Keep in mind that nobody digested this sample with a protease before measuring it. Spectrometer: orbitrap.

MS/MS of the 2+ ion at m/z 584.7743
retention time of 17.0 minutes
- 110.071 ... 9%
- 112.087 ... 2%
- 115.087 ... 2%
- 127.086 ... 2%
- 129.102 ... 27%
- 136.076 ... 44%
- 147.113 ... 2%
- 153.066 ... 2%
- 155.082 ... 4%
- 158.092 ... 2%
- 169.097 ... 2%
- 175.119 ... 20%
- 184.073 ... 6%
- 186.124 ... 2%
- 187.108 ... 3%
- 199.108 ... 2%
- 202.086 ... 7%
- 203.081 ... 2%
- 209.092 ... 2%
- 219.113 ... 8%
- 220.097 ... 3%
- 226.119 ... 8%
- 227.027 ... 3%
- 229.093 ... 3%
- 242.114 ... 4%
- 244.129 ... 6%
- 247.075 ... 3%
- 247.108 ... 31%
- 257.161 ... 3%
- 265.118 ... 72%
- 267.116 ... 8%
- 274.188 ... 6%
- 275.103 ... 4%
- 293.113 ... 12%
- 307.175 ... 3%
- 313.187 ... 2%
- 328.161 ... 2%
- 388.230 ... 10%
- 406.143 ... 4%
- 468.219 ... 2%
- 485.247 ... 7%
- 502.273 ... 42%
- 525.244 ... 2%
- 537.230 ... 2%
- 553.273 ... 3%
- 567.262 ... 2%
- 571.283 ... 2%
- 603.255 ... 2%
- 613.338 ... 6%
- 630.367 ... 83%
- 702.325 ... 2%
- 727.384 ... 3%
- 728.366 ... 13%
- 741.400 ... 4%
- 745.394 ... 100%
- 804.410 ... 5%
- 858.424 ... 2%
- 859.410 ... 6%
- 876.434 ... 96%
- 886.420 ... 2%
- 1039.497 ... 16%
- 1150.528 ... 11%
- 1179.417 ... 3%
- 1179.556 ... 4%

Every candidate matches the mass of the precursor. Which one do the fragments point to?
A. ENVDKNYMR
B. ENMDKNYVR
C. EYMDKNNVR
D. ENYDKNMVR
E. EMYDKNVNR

C (EYMDKNNVR).

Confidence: secure, 99%
Interpreted peaks:
m/z 112.087: imm R-NH3
m/z 136.076: imm Y
m/z 158.092: y(1)-NH3
m/z 175.119: y(1)
m/z 229.093: int. NN
m/z 244.129: int. DK
m/z 247.075: int. MD
m/z 257.161: y(2)-NH3
m/z 265.118: a(2)
m/z 274.188: y(2)
m/z 275.103: b(2)-H2O
m/z 293.113: b(2)
m/z 307.175: y(5)-NH3^2
m/z 328.161: int. NNV
m/z 388.230: y(3)
m/z 406.143: b(3)-H2O
m/z 485.247: y(4)-NH3
m/z 502.273: y(4)
m/z 613.338: y(5)-NH3
m/z 630.367: y(5)
m/z 727.384: y(6)-H2O
m/z 728.366: y(6)-NH3
m/z 745.394: y(6)
m/z 858.424: y(7)-H2O
m/z 859.410: y(7)-NH3
m/z 876.434: y(7)
m/z 1039.497: y(8)